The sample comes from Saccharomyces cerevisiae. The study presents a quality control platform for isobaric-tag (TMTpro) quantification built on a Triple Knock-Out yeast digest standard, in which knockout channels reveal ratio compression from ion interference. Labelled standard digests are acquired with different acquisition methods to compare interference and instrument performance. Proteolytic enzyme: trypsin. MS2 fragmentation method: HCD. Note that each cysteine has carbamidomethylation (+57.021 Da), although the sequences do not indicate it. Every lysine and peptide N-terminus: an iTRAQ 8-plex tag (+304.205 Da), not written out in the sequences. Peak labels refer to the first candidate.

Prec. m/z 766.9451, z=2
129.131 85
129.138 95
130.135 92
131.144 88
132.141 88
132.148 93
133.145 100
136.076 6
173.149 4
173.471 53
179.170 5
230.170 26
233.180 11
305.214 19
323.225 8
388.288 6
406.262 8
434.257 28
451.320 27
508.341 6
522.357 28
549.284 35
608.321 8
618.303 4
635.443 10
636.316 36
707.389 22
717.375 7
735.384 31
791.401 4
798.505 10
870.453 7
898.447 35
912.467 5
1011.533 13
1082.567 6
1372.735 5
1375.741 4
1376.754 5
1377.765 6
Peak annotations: 136.076 is imm(Y); 305.214 is cleaved tag; 406.262 is a1; 434.257 is b1; 451.320 is y1; 522.357 is y2; 549.284 is b2; 608.321 is a3; 618.303 is b3-18; 635.443 is y3; 636.316 is b3; 707.389 is a4; 717.375 is b4-18; 735.384 is b4; 798.505 is y4; 870.453 is a5; 898.447 is b5; 1011.533 is b6; 1082.567 is b7
Peptide: EDSVYLAK
Est. probability: 99%
Alternative assignments: none in contention
Theoretical neutral mass: 1531.8707 Da | Backbone bonds with an ion: 7 of 7 | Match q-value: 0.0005